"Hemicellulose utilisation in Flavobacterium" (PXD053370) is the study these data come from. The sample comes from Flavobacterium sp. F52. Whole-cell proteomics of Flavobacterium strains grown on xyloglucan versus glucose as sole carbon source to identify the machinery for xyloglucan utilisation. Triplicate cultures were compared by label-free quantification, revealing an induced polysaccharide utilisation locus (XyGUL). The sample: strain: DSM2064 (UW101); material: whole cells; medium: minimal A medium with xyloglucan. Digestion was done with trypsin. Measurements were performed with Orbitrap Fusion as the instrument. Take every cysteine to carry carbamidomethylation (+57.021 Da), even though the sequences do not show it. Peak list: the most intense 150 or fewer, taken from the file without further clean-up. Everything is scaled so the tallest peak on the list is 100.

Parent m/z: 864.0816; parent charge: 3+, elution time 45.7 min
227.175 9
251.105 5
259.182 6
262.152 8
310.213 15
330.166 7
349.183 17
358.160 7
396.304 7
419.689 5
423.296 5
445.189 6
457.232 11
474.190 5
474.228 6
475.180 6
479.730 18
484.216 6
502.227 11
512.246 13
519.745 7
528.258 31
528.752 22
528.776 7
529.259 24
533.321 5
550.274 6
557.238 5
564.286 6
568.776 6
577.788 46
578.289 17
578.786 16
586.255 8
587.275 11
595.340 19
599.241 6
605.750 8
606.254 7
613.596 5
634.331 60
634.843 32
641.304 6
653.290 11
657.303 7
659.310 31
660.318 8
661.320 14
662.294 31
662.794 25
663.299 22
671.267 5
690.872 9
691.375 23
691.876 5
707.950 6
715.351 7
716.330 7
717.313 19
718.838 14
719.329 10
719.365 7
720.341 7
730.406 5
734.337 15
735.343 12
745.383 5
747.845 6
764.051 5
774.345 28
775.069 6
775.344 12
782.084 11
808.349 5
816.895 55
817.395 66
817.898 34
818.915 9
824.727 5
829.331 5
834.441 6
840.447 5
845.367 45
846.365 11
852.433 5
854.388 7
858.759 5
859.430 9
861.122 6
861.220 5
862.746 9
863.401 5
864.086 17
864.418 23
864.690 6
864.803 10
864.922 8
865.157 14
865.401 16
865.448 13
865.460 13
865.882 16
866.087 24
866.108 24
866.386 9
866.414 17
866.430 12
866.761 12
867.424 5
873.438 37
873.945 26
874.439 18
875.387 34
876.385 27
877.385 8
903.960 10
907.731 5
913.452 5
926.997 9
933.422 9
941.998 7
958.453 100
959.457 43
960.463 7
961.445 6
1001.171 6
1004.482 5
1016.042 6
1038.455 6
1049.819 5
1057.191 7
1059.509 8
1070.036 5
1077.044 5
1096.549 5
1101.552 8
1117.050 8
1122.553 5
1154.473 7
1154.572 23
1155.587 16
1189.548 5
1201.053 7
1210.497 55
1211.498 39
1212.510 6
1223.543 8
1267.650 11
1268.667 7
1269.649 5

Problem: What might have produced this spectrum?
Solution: {"IEDVEMQLPVLIGDYTDFYSSR": "99%"}

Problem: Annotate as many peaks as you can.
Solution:
227.175,int LI
262.152,y2
310.213,int LPV
330.166,y5^2+
349.183,y3
358.160,b3
423.296,int LPVL
457.232,b4
512.246,y4
595.340,int PVLIGD
605.750,y10^2+
606.254,y10^2+ M+1
641.304,y5-18
653.290,y11-18^2+
659.310,y5
660.318,y5 M+1
662.294,y11^2+
662.794,y11^2+ M+1
663.299,y11^2+ M+2
717.313,b6
718.838,y12^2+
774.345,y6
775.344,y6 M+1
816.895,y14^2+
817.395,y14^2+ M+1
817.898,y14^2+ M+2
845.367,b7
846.365,b7 M+1
864.086,precursor^3+
864.418,precursor^3+ M+1
873.438,y15^2+
873.945,y15^2+ M+1
875.387,y7
876.385,y7 M+1
877.385,y7 M+2
958.453,b8
959.457,b8 M+1
960.463,b8 M+2
1038.455,y8
1117.050,y19^2+
1154.572,b10
1210.497,y10
1211.498,y10 M+1
1212.510,y10 M+2
1267.650,b11

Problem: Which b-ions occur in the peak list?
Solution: b3, b4, b6, b7, b8, b10 and b11.

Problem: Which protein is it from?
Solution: fumarylacetoacetase (NU08_1983, A0A444VZT2, Flavobacterium anhuiense), residues 119 to 140 (shared; other genes: 1).

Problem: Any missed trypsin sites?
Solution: Zero.

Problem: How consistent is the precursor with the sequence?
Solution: Since the calculated m/z is 864.0842, the error works out to -3.0 ppm.